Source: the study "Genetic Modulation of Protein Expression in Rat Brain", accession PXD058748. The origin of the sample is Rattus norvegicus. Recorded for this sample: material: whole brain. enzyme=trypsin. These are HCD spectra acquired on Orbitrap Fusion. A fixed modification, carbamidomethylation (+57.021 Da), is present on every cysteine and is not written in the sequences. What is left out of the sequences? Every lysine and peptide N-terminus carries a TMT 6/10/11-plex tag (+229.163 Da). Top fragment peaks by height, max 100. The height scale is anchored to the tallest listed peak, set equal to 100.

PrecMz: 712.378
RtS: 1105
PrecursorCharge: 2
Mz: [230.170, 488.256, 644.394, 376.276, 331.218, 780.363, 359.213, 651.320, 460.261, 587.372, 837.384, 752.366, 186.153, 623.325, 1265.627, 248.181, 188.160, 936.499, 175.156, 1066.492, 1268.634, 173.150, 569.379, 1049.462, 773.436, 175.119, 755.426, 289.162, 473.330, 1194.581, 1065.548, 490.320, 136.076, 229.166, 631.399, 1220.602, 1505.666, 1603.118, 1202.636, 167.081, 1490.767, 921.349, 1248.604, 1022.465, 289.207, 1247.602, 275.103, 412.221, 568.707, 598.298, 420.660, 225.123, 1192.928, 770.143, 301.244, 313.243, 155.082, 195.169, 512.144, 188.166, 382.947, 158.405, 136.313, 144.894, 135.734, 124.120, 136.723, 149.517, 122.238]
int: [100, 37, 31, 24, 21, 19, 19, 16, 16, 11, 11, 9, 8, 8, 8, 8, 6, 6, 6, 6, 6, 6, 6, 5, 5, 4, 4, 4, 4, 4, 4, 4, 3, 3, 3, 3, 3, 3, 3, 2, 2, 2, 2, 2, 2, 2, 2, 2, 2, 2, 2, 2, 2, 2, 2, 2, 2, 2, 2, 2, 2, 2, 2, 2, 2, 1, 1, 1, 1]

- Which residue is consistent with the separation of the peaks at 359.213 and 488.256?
  The gap amounts to 129.043; the matching residue is glutamate (E) at residue mass 129.043.

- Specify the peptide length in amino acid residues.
  8 residues in total.

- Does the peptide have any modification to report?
  No modification to report.

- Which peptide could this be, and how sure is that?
  EEYEGPNK (very high, 99%)

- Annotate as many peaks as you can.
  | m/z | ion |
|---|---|
| 230.170 | cleaved tag |
| 488.256 | b2 |
| 644.394 | y4 |
| 376.276 | y1 |
| 331.218 | a1 |
| 780.363 | b4 |
| 359.213 | b1 |
| 651.320 | b3 |
| 460.261 | a2 |
| 587.372 | y3 |
| 837.384 | b5 |
| 752.366 | a4 |
| 623.325 | a3 |
| 936.499 | y6 |
| 773.436 | y5 |
| 755.426 | y5-H2O |
| 1065.548 | y7 |
| 490.320 | y2 |
| 136.076 | imm(Y) |
| 155.082 | int(GP) |

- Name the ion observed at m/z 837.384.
  The ion b5 gives the peak at m/z 837.384; it corresponds to the first 5 residues (EEYEG), charge 1+.